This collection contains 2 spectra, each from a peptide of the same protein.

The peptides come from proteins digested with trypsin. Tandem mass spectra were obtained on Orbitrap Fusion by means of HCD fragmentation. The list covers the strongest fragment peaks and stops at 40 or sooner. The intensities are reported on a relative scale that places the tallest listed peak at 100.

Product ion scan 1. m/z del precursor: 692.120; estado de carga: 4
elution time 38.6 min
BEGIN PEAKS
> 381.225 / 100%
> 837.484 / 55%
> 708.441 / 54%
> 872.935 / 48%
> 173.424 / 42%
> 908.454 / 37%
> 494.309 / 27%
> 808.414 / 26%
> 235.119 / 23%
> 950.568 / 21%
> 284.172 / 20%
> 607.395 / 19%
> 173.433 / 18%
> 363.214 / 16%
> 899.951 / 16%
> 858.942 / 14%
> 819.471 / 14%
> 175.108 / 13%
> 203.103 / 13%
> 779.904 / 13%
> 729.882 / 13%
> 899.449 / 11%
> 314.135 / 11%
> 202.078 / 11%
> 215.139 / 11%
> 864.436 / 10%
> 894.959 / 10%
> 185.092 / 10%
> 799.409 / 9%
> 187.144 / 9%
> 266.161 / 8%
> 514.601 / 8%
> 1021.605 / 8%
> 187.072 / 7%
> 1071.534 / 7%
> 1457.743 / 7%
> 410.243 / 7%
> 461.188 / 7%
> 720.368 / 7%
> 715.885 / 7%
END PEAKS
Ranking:
1) TTEEAKKELEAGGLTGEALETILPHK	very high
Annotated peaks: 284.172: y_2, 381.225: y_3, 494.309: y_4, 607.395: y_5, 708.441: y_6, 837.484: y_7, 950.568: y_8, 1021.605: y_9, 203.103: b_2, 461.188: b_4, 1457.743: b_14, 779.904: b_15²⁺, 808.414: b_16²⁺, 872.935: b_17²⁺, 908.454: b_18²⁺, 720.368: b_21³⁺, 266.161: y_2-H2O, 363.214: y_3-H2O, 819.471: y_7-H2O, 410.243: y_7-H2O²⁺, 185.092: b_2-H2O, 314.135: b_3-H2O, 899.449: b_8-H2O, 799.409: b_16-H2O²⁺, 1071.534: b_21-NH3²⁺, 175.108: a_2, 187.072: int(GE), 187.144: int(LT-CO), 215.139: int(LT), 235.119: int(PH)

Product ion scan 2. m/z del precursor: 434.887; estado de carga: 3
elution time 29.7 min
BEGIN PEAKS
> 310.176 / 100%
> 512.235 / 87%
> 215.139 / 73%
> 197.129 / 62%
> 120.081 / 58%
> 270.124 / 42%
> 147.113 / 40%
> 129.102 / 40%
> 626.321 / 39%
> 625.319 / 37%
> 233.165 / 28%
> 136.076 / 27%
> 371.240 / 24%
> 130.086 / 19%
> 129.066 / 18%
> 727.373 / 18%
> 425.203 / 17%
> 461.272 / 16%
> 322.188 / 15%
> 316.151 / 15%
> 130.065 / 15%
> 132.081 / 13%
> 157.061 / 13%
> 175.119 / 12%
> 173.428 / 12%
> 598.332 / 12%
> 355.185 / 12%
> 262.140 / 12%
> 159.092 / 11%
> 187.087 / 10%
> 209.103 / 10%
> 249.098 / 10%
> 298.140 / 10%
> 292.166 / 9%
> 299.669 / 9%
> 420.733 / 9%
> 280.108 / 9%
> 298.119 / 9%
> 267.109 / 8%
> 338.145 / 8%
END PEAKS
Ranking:
1) EWFIEHAKDK	very high
Annotated peaks: 147.113: y_1, 262.140: y_2, 461.272: y_4, 598.332: y_5, 299.669: y_5²⁺, 727.373: y_6, 420.733: y_7²⁺, 129.102: y_1-H2O, 130.086: y_1-NH3, 355.185: y_6-H2O²⁺, 298.119: b_2-H2O, 338.145: int(EHA), 120.081: immonium F, 159.092: immonium W

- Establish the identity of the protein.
  Glucose-6-phosphate isomerase (LOC106587569, A0A1S3PV75, Salmo salar).

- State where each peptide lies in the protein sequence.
  EWFIEHAKDK (226-235), TTEEAKKELEAGGLTGEALETILPHK (440-465).

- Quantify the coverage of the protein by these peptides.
  They account for 36 of the protein's 553 residues (7%).